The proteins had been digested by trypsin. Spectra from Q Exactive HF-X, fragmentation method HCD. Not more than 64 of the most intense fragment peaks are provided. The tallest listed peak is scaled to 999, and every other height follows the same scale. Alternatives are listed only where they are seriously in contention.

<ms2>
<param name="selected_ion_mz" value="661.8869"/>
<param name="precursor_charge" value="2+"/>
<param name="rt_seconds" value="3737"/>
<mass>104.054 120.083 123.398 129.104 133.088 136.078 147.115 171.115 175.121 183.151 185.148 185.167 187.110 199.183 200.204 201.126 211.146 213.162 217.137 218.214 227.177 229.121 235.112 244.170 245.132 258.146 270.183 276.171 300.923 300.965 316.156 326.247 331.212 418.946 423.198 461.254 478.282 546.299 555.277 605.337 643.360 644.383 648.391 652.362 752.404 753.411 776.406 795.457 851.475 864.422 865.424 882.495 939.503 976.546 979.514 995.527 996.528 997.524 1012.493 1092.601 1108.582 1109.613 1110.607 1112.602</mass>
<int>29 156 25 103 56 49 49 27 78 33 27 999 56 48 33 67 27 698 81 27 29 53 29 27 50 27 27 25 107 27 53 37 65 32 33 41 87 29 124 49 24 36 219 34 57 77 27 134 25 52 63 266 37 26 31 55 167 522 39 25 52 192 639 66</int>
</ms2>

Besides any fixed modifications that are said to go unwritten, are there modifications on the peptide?
Modifications to report: none.

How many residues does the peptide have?
12 residues.

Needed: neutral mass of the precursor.
Subtract 1.00728 from the m/z and multiply the result by 2: 1321.759 Da.

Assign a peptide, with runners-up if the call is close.
1) VIIDSFGLFGVR - 0.99

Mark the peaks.
immonium F at 120.083, int(GL) at 171.115, y1 at 175.121, a2 at 185.167, int(II-CO) at 199.183, int(ID-CO) at 201.126, b2 at 213.162, int(II) at 227.177, int(ID) at 229.121, int(SF) at 235.112, int(IDS) at 316.156, b3 at 326.247, y3 at 331.212, y4-NH3 at 461.254, y4 at 478.282, y6 at 648.391, y7 at 795.457, y8 at 882.495, y9-H2O at 979.514, y9 at 997.524, y10-H2O at 1092.601, y10 at 1110.607

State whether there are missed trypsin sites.
No.

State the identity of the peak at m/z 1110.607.
The ion observed at m/z 1110.607 is y10. It represents the last 10 residues (IDSFGLFGVR), charge 1+.